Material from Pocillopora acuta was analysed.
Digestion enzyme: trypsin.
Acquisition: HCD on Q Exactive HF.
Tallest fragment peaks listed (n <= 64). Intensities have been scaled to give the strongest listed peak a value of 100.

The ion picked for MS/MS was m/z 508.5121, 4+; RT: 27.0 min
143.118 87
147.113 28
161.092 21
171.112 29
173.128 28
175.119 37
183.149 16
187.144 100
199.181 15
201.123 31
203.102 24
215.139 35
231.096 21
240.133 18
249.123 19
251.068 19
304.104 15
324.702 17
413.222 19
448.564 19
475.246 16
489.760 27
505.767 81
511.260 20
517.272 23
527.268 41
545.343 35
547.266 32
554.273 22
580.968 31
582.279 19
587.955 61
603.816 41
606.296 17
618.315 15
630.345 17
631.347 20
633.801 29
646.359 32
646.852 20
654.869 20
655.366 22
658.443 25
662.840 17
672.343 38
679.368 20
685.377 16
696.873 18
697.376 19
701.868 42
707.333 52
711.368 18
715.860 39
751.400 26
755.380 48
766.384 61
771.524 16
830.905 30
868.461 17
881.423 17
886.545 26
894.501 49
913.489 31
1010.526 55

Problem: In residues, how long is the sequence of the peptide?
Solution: 18 residues.

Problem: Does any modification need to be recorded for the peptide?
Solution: No modifications to list.

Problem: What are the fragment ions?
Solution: y1 +R at 175.119, y5²⁺ at 324.702, y8²⁺ +SNE at 489.760, y10²⁺ +LD at 603.816, y11²⁺ +H at 672.343, y11³⁺ at 448.564, y12²⁺ +S at 715.860, y13²⁺ +T at 766.384, y13³⁺ at 511.260, y14²⁺ +E at 830.905, y14³⁺ at 554.273, y15²⁺ +T at 881.423, y15³⁺ at 587.955, b2 +GL at 171.112, b10²⁺ at 527.268, a2 at 143.118

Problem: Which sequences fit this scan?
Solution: GLVTETSHLDSNEGIRFR
P(correct): 0.99
Other candidates: nothing close

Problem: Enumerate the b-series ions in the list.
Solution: b2 and b10.

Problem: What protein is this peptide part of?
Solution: Citrate synthase (pdam_00005771, A0A3M6UV35, Pocillopora damicornis), residues 85 to 102.

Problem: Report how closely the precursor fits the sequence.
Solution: The mass error is +0.6 ppm, as the calculated m/z is 508.5118.

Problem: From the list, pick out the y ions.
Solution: y1, y5, y8, y10, y11, y12, y13, y14 and y15.